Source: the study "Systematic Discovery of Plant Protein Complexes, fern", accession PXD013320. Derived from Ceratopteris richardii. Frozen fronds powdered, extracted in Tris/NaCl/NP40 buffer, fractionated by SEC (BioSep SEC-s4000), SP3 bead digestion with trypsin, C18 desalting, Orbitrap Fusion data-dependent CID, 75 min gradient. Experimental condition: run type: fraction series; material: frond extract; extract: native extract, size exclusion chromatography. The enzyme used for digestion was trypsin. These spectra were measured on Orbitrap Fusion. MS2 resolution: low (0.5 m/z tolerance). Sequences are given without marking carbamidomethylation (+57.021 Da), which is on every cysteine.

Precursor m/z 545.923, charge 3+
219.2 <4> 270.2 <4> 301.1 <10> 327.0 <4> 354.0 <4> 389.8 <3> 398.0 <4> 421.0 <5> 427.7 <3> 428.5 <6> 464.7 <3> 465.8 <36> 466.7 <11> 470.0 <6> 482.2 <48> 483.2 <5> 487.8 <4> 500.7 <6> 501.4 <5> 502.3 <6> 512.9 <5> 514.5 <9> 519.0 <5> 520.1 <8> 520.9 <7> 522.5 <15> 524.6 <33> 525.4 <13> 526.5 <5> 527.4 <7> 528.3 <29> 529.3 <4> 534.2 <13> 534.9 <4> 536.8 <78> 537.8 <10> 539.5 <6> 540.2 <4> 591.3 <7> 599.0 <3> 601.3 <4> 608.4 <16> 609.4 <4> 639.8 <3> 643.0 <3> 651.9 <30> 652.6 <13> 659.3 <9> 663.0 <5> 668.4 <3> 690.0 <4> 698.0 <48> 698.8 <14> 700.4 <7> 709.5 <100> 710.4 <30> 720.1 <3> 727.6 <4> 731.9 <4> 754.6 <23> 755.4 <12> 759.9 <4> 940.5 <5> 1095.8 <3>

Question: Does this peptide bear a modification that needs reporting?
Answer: Yes. Modification list: oxidation on M2.

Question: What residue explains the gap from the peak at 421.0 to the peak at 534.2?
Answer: Taking the difference yields 113.2, in agreement with leucine or isoleucine (L/I), residue mass 113.1.

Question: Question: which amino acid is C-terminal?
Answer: That is arginine (R).

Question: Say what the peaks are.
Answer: 465.8 is y8^2+ | 501.4 is y9^2+ | 608.4 is y11^2+ | 651.9 is y12^2+ | 709.5 is y13^2+ | 522.5 is y14^3+ | 219.2 is b2 | 421.0 is b4 | 534.2 is b5

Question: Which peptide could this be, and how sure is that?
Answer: AM[Oxidation]DSITAPTHDAHPR
How sure: confident, 99%

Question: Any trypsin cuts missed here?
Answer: It has none.

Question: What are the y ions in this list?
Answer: y8, y9, y11, y12, y13 and y14.